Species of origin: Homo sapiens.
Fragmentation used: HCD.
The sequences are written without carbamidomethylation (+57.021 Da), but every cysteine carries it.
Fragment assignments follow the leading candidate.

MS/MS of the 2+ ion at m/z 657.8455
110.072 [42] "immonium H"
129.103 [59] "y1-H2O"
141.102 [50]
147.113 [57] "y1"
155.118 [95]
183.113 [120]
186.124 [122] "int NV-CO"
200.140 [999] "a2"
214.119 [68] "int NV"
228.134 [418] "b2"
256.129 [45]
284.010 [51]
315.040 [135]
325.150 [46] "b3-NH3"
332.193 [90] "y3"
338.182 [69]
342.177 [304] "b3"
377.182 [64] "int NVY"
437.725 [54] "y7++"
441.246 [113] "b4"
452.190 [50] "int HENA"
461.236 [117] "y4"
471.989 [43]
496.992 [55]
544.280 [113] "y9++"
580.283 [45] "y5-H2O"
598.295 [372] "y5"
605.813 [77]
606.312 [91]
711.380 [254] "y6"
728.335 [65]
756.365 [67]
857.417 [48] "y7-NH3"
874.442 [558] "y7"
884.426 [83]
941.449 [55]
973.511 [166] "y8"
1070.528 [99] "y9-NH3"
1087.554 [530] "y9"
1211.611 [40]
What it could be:
1. NINVYIHENAK	99%
Modified residues: none
Molecular formula: C58H91N17O18
Error: +2.8 ppm
Explained intensity: 81%
Bond coverage: 8 of 10
Protein's organism: Homo sapiens
Precursor neutral mass: 1313.676 Da